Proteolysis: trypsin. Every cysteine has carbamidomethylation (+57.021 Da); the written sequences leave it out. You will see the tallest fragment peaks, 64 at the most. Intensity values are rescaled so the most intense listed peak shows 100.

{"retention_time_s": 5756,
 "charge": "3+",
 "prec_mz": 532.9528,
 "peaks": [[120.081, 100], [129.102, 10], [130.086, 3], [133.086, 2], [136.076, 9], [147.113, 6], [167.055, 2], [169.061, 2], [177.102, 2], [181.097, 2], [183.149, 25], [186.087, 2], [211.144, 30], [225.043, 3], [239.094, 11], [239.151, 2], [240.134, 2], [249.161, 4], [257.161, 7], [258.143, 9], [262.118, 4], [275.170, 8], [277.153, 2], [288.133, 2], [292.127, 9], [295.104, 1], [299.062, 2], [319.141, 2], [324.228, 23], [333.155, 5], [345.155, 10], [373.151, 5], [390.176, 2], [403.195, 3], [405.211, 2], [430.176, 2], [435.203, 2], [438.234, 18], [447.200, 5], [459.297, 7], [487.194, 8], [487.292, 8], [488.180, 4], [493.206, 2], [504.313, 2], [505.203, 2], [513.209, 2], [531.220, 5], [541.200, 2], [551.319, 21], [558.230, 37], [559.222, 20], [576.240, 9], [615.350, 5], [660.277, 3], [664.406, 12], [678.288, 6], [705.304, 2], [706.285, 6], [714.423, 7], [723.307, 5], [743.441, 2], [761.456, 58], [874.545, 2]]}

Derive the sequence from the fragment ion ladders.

Taking the precursor at m/z 532.9528 with its charge of 3+, we get a neutral mass of 1595.837 Da.

y-ion series, C-terminus onward, starting at 19.018 (water plus a proton):
y1 147.113: +128.095 = K
y2 275.170: +128.057 = Q
y3 438.234: +163.064 = Y
y4 551.319: +113.085 = L/I
y5 664.406: +113.087 = L/I
y6 761.456: +97.050 = P
y7 874.545: +113.089 = L/I
Intact peptide (MH+) less the final y ion: 722.30 = unidentified residues

b ladder (N-terminus first), start = proton (1.007):
b(n) 505.203: +504.196 = unidentified residues
b(n) 576.240: +71.037 = A
b(n) 723.307: +147.067 = F

So far the sequence reads [gap 504.196]AFLPLLYQK, with masses in place of the unread parts. Each L may be isoleucine.

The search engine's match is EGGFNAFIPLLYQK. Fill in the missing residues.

Gap 504.196 -> EGGFN (504.197)
The whole peptide comes to 1595.835 Da, against 1595.837 measured.

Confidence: 99%
Fragment matches:
120.081,Imm-F
129.102,y1-H2O
130.086,y1-NH3
136.076,Imm-Y
147.113,y1
169.061,b2-H2O
183.149,internal IP-CO
186.087,internal NA
211.144,internal IP
249.161,internal LY-CO
257.161,y2-H2O
258.143,y2-NH3
262.118,internal FN
275.170,y2
277.153,internal LY
292.127,internal YQ
319.141,internal GFN
324.228,internal IPL
333.155,internal FNA
373.151,b4-H2O
390.176,internal GFNA
405.211,internal LYQ
438.234,y3
487.194,b5-H2O
487.292,internal PLLY
488.180,b5-NH3
505.203,b5
551.319,y4
558.230,b6-H2O
559.222,b6-NH3
576.240,b6
615.350,internal PLLYQ
664.406,y5
705.304,b7-H2O
706.285,b7-NH3
723.307,b7
761.456,y6
874.545,y7